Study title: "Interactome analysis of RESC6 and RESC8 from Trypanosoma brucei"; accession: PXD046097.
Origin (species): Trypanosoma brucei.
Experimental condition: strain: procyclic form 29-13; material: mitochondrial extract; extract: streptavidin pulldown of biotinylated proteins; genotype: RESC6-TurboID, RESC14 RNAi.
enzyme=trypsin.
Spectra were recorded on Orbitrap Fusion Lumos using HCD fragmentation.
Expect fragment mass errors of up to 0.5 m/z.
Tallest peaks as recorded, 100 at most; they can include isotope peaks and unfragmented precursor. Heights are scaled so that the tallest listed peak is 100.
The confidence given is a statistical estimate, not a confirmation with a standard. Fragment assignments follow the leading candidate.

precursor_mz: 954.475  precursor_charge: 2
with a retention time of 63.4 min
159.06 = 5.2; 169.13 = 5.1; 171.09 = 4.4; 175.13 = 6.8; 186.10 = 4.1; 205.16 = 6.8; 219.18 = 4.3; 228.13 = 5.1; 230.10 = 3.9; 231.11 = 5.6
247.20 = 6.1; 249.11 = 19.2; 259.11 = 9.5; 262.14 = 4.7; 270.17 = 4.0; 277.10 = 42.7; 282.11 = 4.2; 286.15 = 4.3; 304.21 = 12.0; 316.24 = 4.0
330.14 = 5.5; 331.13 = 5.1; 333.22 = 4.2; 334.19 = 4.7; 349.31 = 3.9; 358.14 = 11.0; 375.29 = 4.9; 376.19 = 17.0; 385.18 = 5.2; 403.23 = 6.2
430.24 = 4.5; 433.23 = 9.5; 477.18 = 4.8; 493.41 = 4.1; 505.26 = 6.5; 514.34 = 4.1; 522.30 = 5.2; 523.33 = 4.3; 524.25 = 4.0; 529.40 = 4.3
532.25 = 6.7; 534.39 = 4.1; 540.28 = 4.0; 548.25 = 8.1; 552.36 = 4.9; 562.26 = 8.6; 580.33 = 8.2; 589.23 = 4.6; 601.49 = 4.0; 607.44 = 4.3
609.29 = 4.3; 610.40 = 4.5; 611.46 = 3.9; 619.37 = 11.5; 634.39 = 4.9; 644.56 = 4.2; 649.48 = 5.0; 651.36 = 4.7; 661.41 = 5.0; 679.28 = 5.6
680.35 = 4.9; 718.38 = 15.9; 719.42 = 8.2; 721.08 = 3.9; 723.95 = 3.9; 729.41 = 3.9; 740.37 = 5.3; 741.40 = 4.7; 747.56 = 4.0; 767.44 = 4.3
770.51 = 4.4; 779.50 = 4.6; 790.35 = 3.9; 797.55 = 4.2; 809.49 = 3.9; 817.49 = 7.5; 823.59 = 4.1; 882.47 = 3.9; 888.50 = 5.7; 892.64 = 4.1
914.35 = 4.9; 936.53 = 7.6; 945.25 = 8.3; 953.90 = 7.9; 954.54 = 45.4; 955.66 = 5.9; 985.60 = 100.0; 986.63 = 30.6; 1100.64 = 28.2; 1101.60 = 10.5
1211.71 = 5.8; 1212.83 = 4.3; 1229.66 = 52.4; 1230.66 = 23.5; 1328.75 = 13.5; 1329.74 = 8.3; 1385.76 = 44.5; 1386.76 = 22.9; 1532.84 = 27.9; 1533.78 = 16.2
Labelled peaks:
175.13 y(1)
304.21 y(2)
403.23 y(3)
532.25 y(4)
619.37 y(5)
718.38 y(6)
817.49 y(7)
888.50 y(8)
985.60 y(9)
493.41 y(9)(2+)
1100.64 y(10)
1229.66 y(11)
1328.75 y(12)
1385.76 y(13)
1532.84 y(14)
277.10 b(2)
376.19 b(3)
523.33 b(4)
580.33 b(5)
286.15 y(2)-H2O
385.18 y(3)-H2O
514.34 y(4)-H2O
1211.71 y(11)-H2O
259.11 b(2)-H2O
358.14 b(3)-H2O
505.26 b(4)-H2O
562.26 b(5)-H2O
661.41 b(6)-H2O
790.35 b(7)-H2O
249.11 a(2)
552.36 a(5)
651.36 a(6)
719.42 y(6) iso1
986.63 y(9) iso1
1101.60 y(10) iso1
1212.83 y(11)-H2O iso1
1230.66 y(11) iso1
1329.74 y(12) iso1
1386.76 y(13) iso1
1533.78 y(14) iso1
Rank 1: EFVFGVEDPAVVSEVER, probability 99%
Modified residues: none | Intensity explained: 65% | Bonds covered: 15 of 16 | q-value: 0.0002 | Source protein: Uncharacterized protein (Tb10.70.1520, Q38B54) | Protein's organism: Trypanosoma brucei | Order taken from the database: E1-F2